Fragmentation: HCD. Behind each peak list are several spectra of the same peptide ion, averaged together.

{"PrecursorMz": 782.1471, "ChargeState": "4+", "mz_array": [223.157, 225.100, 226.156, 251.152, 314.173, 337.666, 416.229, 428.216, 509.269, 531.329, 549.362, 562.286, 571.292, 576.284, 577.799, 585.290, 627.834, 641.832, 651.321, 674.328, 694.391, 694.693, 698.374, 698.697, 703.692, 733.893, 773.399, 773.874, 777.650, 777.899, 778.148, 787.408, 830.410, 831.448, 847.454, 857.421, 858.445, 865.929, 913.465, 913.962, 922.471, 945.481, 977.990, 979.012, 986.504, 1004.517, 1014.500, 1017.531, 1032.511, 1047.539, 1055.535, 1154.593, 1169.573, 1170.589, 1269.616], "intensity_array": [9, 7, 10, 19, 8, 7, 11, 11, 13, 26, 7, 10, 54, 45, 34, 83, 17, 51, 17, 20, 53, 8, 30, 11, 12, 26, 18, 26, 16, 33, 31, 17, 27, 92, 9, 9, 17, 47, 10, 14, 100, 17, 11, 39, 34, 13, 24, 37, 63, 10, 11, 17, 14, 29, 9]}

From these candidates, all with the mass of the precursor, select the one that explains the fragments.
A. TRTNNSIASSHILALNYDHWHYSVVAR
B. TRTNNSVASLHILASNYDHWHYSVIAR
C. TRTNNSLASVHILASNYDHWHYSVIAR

Choose A, TRTNNSIASSHILALNYDHWHYSVVAR.

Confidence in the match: 99%
Assigned peaks: internal HI-CO at 223.157 | internal SH at 225.100 | internal HI at 251.152 | b6^2 at 337.666 | y7^2 at 416.229 | y8^2 at 509.269 | y5 at 531.329 | b11-H2O^2 at 576.284 | y9^2 at 577.799 | b11^2 at 585.290 | b12^2 at 641.832 | b6 at 674.328 | y6 at 694.391 | b13^2 at 698.374 | y17^3 at 698.697 | b19^3 at 703.692 | b14^2 at 733.893 | y12^2 at 773.874 | p-H2O^4 at 777.650 | p-NH3^4 at 777.899 | p-NH3^4+i at 778.148 | b7 at 787.408 | y13^2 at 830.410 | y7 at 831.448 | b16^2 at 847.454 | y14-NH3^2 at 857.421 | b8 at 858.445 | y14^2 at 865.929 | y15-H2O^2 at 913.465 | y15-NH3^2 at 913.962 | y15^2 at 922.471 | b9 at 945.481 | b18-NH3^2 at 977.990 | y16^2 at 979.012 | b18^2 at 986.504 | a10 at 1004.517 | b10-H2O at 1014.500 | y8 at 1017.531 | b10 at 1032.511 | y17^2 at 1047.539 | y9 at 1154.593 | b11 at 1169.573 | y10 at 1269.616